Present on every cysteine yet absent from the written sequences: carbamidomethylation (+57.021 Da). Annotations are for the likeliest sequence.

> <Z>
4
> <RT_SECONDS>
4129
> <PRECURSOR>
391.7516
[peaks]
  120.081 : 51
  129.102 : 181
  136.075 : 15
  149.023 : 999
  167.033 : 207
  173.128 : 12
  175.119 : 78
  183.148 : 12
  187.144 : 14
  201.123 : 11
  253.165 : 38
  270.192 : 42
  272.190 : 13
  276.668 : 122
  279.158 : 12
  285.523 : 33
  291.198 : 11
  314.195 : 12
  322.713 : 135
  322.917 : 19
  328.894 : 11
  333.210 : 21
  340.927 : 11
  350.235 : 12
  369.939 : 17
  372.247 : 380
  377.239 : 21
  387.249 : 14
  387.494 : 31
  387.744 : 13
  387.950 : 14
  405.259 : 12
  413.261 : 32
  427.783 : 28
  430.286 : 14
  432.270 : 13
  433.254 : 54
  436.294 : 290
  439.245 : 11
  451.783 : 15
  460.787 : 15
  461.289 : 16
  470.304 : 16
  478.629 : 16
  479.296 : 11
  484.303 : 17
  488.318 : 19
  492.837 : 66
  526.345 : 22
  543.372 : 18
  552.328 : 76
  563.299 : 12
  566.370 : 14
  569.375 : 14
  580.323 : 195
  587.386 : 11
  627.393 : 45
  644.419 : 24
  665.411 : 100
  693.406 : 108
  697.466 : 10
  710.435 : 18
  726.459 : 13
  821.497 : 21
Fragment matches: 175.12 = y1 +R, 430.29 = y3 +VR, 543.37 = y4 +I, 272.19 = y4++, 644.42 = y5 +T, 322.71 = y5++, 372.25 = y6++ +V, 436.29 = y7++ +K, 291.20 = y7+++, 492.84 = y8++ +L, 328.89 = y8+++, 566.37 = y9++ +F, 432.27 = y10+++ +Y, 484.30 = y11+++ +R, 270.19 = b2 +LR, 433.25 = b3 +Y, 580.32 = b4 +F, 693.41 = b5 +L, 821.50 = b6 +K, 460.79 = b7++ +V, 314.20 = y2-NH3, 413.26 = y3-NH3, 526.35 = y4-NH3, 627.39 = y5-NH3, 726.46 = y6-NH3, 427.78 = y7-NH3++, 253.17 = b2-NH3, 563.30 = b4-NH3, 451.78 = b7-H2O++, 405.26 = a3, 552.33 = a4, 665.41 = a5, 387.25 = p-H2O++++, 387.49 = p-NH3++++, 173.13 = int(VT-CO), 201.12 = int(VT), 470.30 = int(TIVR), 120.08 = immonium F, 136.08 = immonium Y, 387.74 = p-NH3++++ isotope, 461.29 = b7++ isotope
Peptide call: LRYFLKVTIVRR (prob. 99%)
Modifications: none | Molecular formula: C74H126N22O15 | Cleavages seen: 10 of 11 | Source protein: Vacuolar protein sorting-associated protein 26A (VPS26A, O75436) | Position in protein: 128-139 | Organism: Homo sapiens | Order taken from the database: V10-R11

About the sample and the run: The sample was taken from Homo sapiens. The proteins had been digested by trypsin. The peptide ions were fragmented by HCD.